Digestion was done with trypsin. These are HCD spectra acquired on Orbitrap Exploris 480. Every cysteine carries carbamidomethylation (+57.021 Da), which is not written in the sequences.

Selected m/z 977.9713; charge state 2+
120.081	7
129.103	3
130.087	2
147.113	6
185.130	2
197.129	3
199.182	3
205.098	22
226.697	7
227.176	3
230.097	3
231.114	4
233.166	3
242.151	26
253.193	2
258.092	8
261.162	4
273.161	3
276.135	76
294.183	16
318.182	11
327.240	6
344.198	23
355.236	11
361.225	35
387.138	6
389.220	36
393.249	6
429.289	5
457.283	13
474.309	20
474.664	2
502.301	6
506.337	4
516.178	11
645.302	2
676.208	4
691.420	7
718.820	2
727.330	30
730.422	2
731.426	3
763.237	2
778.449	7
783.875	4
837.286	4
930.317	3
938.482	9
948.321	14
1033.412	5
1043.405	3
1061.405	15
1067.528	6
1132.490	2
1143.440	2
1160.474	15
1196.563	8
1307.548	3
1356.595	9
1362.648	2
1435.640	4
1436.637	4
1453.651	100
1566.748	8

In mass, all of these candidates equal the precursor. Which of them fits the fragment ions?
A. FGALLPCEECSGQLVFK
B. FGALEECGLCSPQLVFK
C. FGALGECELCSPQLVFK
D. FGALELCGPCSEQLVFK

A, namely FGALLPCEECSGQLVFK. Matches among the b and y ions: 18 for A, 9 for B, 9 for C and 9 for D.

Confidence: 99%
Fragment ions: 1453.65 [y12], 276.14 [b3], 389.22 [b4], 361.23 [a4], 727.33 [y12++], 242.15 [int(QL)], 205.10 [b2], 474.31 [a5], 294.18 [y2], 355.24 [int(GALL)], 516.18 [int(PCEE)], 938.48 [y8], 1356.60 [y11], 1196.56 [y10], 258.09 [int(PC)], 1566.75 [y13], 120.08 [Imm-F], 691.42 [y6], 778.45 [y7], 502.30 [b5], 1067.53 [y9], 387.14 [int(PCE)], 393.25 [y3], 147.11 [y1], 783.88 [y13++], 676.21 [int(PCEEC)], 1436.64 [y12-NH3], 1435.64 [y12-H2O], 506.34 [y4], 129.10 [y1-H2O], 199.18 [int(LL-CO)], 230.10 [int(PC-CO)], 227.18 [int(LL)], 185.13 [int(AL)], 130.09 [y1-NH3], 763.24 [int(PCEECS)], 718.82 [y12-NH3++]